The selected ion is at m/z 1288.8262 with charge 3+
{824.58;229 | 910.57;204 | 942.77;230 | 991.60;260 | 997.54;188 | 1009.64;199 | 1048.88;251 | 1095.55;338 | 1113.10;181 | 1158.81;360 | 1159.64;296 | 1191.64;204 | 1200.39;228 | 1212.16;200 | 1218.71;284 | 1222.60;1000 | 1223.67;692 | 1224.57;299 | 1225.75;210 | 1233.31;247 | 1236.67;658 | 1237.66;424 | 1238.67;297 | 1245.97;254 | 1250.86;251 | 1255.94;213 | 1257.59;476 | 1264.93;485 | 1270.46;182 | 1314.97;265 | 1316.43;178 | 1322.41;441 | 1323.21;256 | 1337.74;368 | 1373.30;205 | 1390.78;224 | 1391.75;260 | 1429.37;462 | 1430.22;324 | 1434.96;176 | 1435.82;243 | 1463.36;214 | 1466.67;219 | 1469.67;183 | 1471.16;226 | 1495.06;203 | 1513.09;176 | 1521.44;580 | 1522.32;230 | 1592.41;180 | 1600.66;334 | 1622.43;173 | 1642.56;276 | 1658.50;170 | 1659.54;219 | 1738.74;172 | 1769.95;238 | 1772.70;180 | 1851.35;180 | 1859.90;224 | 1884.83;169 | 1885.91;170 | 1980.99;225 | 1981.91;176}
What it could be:
  DC(+57.02)DGGYRPSPLGDSC(+57.02)EDVDEC(+71.04)EDPQSSC(+57.02)LGGEC(+57.02)K (outside chance, 35%)
  anything else (favoured, 65%)
Precursor neutral mass: 3863.457 Da
Fragment annotation:
{824.58;229 b7 | 910.57;204 y8 | 942.77;230 unknown | 991.60;260 unknown | 997.54;188 y9 | 1009.64;199 unknown | 1048.88;251 b19++ | 1095.55;338 unknown | 1113.10;181 b20++ | 1158.81;360 unknown | 1159.64;296 unknown | 1191.64;204 unknown | 1200.39;228 b21++ | 1212.16;200 unknown | 1218.71;284 b11 | 1222.60;1000 y11 | 1223.67;692 y11 iso1 | 1224.57;299 unknown | 1225.75;210 unknown | 1233.31;247 unknown | 1236.67;658 unknown | 1237.66;424 unknown | 1238.67;297 unknown | 1245.97;254 unknown | 1250.86;251 y33+++ | 1255.94;213 unknown | 1257.59;476 b12-H2O | 1264.93;485 b22++ | 1270.46;182 unknown | 1314.97;265 unknown | 1316.43;178 unknown | 1322.41;441 b23++ | 1323.21;256 unknown | 1337.74;368 y12 | 1373.30;205 unknown | 1390.78;224 b13 | 1391.75;260 unknown | 1429.37;462 y25++ | 1430.22;324 unknown | 1434.96;176 b25++ | 1435.82;243 unknown | 1463.36;214 unknown | 1466.67;219 y13 | 1469.67;183 unknown | 1471.16;226 unknown | 1495.06;203 unknown | 1513.09;176 unknown | 1521.44;580 y27++ | 1522.32;230 unknown | 1592.41;180 unknown | 1600.66;334 unknown | 1622.43;173 unknown | 1642.56;276 unknown | 1658.50;170 b29++ | 1659.54;219 unknown | 1738.74;172 unknown | 1769.95;238 y15 | 1772.70;180 unknown | 1851.35;180 unknown | 1859.90;224 b33++ | 1884.83;169 y16 | 1885.91;170 y16 iso1 | 1980.99;225 b18 | 1981.91;176 b18 iso1}

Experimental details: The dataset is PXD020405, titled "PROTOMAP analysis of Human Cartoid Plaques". Taxon: Homo sapiens. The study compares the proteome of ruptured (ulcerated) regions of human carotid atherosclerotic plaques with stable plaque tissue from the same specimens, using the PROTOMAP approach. The sample: material: carotid atherosclerotic plaque tissue; clinical group: carotid atherosclerosis; method: SDS-PAGE in-gel tryptic digest, label-free LC-MS/MS; fraction: gel band 1. The digest was prepared with trypsin. Fragment ions were generated by CID. The fragment scans are low resolution (about ±0.5 m/z).